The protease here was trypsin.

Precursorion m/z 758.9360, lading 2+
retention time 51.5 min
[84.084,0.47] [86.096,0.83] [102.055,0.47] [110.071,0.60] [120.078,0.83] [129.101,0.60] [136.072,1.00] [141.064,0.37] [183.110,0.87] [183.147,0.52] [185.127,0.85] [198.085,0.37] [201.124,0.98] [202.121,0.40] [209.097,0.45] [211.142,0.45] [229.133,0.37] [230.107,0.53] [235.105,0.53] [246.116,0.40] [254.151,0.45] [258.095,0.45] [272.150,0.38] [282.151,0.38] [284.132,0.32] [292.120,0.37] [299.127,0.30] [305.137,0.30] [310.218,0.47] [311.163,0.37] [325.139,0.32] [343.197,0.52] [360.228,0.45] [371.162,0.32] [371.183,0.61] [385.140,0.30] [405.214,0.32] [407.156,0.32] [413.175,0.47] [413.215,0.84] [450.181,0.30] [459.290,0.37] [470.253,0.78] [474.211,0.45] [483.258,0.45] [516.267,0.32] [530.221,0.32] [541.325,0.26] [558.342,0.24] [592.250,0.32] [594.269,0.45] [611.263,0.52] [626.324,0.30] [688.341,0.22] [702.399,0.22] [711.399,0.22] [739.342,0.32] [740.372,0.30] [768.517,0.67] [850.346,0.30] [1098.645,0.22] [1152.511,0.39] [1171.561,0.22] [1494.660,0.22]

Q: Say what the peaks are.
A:
b2+	185.127
imm. L/I	86.096
imm. F	120.078
y7+	768.517
y1-H2O+	129.101
y3-NH3+	343.197
b3-H2O+	254.151
y3+	360.228
b3+	272.150
y4+	459.290
internal LSFG	405.214
y5-NH3+	541.325
y5+	558.342
y10+	1098.645

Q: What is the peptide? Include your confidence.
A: ALSFGIC[Carbamidomethyl]PIVVVNK [confident, 99%]

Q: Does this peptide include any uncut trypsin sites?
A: There are none.

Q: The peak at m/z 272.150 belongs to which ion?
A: m/z 272.150 represents b3+, namely the first 3 residues (ALS), charge 1+.

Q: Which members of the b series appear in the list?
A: b2 and b3.